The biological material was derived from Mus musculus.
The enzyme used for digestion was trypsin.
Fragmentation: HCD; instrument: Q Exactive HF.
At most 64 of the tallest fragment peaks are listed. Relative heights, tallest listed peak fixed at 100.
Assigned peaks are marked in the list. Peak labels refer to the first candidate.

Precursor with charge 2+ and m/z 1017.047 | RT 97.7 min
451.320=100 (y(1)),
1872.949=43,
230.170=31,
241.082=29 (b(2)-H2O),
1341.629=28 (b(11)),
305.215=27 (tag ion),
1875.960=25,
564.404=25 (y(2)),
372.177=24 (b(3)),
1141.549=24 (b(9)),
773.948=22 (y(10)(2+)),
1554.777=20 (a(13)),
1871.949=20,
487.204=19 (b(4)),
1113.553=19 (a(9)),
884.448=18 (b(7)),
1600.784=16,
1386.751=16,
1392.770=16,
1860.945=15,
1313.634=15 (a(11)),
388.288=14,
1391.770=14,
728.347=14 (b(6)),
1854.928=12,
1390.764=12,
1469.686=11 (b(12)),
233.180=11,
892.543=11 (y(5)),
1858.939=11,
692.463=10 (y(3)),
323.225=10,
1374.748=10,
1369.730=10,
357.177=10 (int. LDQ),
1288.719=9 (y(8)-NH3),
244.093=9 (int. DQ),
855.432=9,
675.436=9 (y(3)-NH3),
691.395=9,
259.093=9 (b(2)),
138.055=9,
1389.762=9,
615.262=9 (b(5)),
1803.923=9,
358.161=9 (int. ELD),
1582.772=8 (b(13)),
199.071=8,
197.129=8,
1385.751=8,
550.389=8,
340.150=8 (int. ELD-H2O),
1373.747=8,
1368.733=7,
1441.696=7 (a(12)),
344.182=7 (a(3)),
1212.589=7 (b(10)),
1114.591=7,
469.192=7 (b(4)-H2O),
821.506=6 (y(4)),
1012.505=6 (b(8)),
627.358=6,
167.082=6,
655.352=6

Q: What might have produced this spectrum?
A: [Acetyl]-SELDQLRQEAEQLK[TMTpro] (confidence 99%)

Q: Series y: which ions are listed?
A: y1, y2, y3, y4, y5 and y10.